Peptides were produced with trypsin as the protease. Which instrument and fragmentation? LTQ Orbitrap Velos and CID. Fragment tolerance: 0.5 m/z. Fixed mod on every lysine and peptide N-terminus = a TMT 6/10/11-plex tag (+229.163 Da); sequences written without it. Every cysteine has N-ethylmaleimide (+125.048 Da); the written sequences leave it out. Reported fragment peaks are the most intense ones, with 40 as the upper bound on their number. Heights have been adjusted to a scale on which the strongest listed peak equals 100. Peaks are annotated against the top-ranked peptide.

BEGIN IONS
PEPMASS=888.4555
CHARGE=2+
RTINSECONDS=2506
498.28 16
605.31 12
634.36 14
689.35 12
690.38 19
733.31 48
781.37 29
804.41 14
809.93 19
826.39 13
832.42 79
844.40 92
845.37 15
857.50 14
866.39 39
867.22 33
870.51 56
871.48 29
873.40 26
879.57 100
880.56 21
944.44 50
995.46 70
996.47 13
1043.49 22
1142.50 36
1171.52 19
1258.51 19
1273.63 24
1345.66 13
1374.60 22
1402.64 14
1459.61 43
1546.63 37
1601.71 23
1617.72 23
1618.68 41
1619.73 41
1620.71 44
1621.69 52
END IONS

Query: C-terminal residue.
Arginine (R).

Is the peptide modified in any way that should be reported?
Modifications to report: none.

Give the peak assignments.
634.36 [y5], 781.37 [y6], 944.44 [y7], 1043.49 [y8], 1171.52 [y9], 1258.51 [y10], 1345.66 [y11], 1402.64 [y12], 1459.61 [y13], 605.31 [b5], 733.31 [b6], 832.42 [b7], 995.46 [b8], 1142.50 [b9], 1273.63 [b10], 1374.60 [b11], 1601.71 [b13], 804.41 [a7], 879.57 [p-H2O++], 996.47 [b8 iso1]

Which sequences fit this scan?
SGGSSQVYFMTLNR, 99%

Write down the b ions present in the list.
b5, b6, b7, b8, b9, b10, b11 and b13.

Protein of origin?
Misshapen-like kinase 1 (Mink1, Q9JM52), residues 1289 to 1302.

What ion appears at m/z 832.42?
m/z 832.42 is assigned as b7, that is, the first 7 residues (SGGSSQV), charge 1+.